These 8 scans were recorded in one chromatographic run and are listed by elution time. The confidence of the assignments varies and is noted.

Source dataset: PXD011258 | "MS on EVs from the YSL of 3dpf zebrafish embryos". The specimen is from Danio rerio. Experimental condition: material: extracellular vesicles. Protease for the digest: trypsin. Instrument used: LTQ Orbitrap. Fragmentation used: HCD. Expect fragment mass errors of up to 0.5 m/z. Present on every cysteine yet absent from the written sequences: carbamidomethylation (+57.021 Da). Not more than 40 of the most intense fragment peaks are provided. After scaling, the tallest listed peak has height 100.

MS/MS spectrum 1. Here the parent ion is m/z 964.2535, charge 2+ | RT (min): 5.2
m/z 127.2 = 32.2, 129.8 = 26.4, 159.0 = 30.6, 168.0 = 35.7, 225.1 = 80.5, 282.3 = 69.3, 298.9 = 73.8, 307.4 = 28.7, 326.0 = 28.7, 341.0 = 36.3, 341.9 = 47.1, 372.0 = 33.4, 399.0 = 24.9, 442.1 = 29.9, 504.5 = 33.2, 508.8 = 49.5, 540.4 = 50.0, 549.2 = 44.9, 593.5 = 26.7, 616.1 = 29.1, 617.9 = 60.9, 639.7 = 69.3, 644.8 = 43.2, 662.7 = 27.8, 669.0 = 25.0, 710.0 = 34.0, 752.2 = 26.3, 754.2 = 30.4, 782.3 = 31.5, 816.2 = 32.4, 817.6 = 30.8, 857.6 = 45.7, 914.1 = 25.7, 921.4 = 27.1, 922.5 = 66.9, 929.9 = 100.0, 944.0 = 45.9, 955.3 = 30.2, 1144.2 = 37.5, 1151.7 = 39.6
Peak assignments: no assignments
Candidate sequences: no peptide assigned

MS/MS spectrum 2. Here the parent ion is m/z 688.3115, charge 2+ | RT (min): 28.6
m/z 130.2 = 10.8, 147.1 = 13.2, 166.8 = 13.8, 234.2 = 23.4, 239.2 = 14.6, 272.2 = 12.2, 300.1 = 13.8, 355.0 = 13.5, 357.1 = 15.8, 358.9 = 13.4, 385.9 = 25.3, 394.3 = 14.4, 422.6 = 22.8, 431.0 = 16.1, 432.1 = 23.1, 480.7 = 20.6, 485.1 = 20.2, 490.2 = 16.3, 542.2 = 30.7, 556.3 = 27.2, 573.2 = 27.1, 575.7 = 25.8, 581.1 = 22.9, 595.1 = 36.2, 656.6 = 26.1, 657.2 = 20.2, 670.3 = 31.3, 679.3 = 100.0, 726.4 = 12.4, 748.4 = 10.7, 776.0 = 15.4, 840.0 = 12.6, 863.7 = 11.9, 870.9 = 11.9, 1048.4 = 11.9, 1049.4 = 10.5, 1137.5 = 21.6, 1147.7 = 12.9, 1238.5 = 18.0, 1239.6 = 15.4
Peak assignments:
- y1 +K, 147.1
- y2 +S, 234.2
- y3 +C, 394.3
- y10, 1137.5
- y11 +T, 1238.5
- b2 +HT, 239.2
- y1-NH3, 130.2
- a5, 542.2
- prec-H2O^2, 679.3
- y11+i, 1239.6
Candidate sequences: {"HTDTDVLEACSK": 0.80}

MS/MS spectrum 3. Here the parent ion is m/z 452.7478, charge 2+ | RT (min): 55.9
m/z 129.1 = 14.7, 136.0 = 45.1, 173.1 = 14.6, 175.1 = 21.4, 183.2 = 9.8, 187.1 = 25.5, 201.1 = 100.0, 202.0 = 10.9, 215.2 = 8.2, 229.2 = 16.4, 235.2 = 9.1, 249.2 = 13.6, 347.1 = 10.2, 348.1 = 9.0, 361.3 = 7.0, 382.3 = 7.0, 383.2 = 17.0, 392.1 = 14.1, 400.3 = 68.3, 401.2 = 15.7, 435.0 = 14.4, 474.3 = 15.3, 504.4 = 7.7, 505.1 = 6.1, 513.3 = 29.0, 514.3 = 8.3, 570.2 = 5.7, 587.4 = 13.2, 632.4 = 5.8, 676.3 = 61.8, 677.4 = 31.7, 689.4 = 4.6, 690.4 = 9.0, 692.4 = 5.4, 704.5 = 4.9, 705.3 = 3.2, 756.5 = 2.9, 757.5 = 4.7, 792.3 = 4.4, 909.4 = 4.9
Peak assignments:
- y1 +R, 175.1
- y4 +PAG, 400.3
- y5 +L, 513.3
- y6 +Y, 676.3
- b2 +DI, 229.2
- b3 +Y, 392.1
- y4-H2O, 382.3
- y4-NH3, 383.2
- a2, 201.1
- immonium Y, 136.0
- y4+i, 401.2
- y5+i, 514.3
- y6+i, 677.4
Candidate sequences: {"DIYLPAGR": 0.75}

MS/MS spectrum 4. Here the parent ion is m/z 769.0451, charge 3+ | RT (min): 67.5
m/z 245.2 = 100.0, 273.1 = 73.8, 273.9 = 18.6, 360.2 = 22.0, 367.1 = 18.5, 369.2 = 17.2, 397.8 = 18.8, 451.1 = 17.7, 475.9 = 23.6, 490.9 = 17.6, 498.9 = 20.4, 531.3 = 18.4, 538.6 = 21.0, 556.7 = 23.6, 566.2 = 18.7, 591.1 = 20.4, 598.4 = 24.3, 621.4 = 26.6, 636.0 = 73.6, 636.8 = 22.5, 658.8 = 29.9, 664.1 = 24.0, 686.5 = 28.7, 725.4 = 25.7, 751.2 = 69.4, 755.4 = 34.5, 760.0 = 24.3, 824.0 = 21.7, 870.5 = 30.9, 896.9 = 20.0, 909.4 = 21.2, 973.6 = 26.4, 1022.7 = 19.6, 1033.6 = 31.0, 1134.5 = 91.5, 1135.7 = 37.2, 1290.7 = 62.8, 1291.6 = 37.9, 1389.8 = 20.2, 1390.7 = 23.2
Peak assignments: no assignments
Candidate sequences: no reliable match

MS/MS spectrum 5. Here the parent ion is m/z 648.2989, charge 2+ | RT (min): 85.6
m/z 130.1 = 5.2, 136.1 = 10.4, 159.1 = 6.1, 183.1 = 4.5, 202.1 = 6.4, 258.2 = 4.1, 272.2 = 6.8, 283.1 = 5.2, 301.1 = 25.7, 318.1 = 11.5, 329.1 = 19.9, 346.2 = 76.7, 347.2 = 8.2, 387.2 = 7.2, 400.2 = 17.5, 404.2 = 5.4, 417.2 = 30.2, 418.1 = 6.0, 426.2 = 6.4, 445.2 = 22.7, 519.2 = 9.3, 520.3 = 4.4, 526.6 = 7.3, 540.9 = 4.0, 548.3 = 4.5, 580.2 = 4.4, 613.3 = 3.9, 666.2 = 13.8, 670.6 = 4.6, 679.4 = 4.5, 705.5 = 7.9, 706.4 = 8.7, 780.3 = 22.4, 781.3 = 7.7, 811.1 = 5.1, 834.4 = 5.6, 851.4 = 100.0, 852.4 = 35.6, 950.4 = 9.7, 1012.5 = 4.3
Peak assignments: no assignments
Candidate sequences: unknown

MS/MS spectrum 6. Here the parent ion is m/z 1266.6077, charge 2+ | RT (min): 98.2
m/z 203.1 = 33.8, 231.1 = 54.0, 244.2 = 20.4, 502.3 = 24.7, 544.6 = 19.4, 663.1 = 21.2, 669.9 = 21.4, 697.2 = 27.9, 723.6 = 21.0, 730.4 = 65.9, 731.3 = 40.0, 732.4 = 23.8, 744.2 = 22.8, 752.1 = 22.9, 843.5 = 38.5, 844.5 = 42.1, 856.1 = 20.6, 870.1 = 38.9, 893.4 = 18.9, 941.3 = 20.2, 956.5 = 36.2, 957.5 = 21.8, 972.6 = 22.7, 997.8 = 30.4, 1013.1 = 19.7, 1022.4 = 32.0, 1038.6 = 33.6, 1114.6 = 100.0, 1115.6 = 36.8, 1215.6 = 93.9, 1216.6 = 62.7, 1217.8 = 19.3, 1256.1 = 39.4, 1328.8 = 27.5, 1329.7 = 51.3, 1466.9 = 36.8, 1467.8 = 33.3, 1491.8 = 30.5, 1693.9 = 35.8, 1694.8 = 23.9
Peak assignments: no assignments
Candidate sequences: no confident match

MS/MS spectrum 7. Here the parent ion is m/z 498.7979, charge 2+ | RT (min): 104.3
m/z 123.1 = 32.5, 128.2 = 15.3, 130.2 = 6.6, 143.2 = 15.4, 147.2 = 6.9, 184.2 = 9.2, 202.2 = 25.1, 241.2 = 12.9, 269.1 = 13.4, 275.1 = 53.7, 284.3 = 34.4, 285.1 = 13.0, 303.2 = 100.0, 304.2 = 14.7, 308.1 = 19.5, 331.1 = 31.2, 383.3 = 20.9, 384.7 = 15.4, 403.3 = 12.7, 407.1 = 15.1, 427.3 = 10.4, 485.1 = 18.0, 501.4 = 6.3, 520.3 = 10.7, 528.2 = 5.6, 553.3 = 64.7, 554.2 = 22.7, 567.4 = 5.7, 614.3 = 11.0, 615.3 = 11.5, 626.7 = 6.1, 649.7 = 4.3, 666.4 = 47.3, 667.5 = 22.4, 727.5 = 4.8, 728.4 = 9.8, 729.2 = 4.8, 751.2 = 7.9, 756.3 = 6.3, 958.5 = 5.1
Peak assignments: no assignments
Candidate sequences: unassigned

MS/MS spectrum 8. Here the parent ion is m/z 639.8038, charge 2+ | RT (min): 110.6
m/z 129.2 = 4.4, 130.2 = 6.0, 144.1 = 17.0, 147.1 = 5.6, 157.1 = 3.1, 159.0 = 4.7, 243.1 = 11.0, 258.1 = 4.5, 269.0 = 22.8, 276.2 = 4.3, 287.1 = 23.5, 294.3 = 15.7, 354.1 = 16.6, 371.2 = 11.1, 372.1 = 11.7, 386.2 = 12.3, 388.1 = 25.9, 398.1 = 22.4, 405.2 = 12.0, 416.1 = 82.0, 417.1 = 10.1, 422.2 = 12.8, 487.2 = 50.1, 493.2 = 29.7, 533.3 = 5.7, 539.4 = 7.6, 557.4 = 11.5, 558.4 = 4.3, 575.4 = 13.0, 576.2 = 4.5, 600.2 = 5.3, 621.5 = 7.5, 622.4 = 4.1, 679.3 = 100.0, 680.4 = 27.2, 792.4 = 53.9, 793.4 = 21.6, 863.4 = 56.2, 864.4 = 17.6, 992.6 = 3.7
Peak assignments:
- y1 +K, 147.1
- y2 +M(ox), 294.3
- y3 +Q, 422.2
- y6 +KEL, 792.4
- b3 +QQD, 372.1
- b4 +D, 487.2
- b8^2, 493.2
- y1-H2O, 129.2
- y1-NH3, 130.2
- y2-H2O, 276.2
- y3-NH3, 405.2
- b3-H2O, 354.1
- y6+i, 793.4
Candidate sequences: {"QQDDKELQM(ox)K": 0.85}
Calculated mass: 1277.5922 Da; Error: +0.7 ppm